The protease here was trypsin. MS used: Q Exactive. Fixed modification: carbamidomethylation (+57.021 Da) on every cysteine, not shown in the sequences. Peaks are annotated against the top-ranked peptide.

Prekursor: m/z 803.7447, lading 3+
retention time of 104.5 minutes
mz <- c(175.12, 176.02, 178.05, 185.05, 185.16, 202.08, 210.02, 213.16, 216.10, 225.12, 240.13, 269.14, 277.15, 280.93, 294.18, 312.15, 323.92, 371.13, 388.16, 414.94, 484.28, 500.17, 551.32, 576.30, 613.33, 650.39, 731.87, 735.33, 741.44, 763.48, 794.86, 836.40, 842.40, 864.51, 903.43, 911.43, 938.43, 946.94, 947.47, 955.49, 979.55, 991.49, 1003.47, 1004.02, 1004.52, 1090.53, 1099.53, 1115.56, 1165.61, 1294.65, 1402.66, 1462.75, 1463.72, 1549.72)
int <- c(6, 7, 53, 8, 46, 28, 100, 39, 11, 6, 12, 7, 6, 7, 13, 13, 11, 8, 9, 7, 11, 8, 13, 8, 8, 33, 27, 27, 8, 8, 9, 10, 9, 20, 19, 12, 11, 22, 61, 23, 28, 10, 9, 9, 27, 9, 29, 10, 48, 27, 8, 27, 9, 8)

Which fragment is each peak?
[(1165.61, "y10"), (185.16, "a2"), (213.16, "b2"), (650.39, "y5"), (979.55, "y8"), (731.87, "y13^2"), (1294.65, "y11"), (1462.75, "y13"), (864.51, "y7"), (551.32, "y4"), (294.18, "y2"), (216.10, "internal-SQ"), (991.49, "y17^2"), (1115.56, "b10"), (1090.53, "y19-NH3^2"), (763.48, "y6"), (277.15, "y2-NH3")]

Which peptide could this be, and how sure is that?
LVSQKFEDPAEGEDTLVEKFK (99%)